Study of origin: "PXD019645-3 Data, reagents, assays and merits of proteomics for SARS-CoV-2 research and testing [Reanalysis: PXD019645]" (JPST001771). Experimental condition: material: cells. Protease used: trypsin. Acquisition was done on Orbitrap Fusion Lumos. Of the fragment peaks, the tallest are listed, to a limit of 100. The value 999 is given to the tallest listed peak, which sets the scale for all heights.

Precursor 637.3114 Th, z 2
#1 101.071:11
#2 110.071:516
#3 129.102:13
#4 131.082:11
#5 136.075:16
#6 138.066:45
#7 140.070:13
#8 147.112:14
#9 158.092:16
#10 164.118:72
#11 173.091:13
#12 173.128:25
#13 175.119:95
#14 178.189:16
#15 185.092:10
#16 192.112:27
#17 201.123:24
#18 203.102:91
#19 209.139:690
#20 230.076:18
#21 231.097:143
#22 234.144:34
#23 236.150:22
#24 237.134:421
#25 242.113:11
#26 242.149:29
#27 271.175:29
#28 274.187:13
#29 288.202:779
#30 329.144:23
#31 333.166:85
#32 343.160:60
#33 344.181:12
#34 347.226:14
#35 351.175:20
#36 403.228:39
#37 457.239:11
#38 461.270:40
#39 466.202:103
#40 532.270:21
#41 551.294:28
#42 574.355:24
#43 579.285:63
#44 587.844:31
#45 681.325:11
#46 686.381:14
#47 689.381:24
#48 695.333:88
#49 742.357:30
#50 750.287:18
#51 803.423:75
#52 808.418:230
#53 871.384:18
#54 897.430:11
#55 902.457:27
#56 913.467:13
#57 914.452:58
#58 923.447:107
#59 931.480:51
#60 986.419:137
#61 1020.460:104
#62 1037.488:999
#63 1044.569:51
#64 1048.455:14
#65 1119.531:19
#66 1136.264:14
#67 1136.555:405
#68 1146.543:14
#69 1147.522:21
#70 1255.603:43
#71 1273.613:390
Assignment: HVNDLYEDLR
Confidence in the match: almost certain
Theoretical neutral mass: 1272.6099 Da
Precursor mass error: -1.3 ppm
Intensity explained: 82%
Cleavages seen: 9 of 9
Order taken from the database: none
Fragment assignments:
175.119: y1 +R
288.202: y2 +L
403.228: y3 +D
532.270: y4 +E
695.333: y5 +Y
808.418: y6 +L
923.447: y7 +D
1037.488: y8 +N
1136.555: y9 +V
237.134: b2 +HV
351.175: b3 +N
466.202: b4 +D
579.285: b5 +L
742.357: b6 +Y
871.384: b7 +E
986.419: b8 +D
158.092: y1-NH3
271.175: y2-NH3
1020.460: y8-NH3
1119.531: y9-NH3
333.166: b3-H2O
209.139: a2
551.294: a5
1273.613: prec
230.076: internal ND
329.144: internal VND
343.160: internal NDL
110.071: immonium H
136.075: immonium Y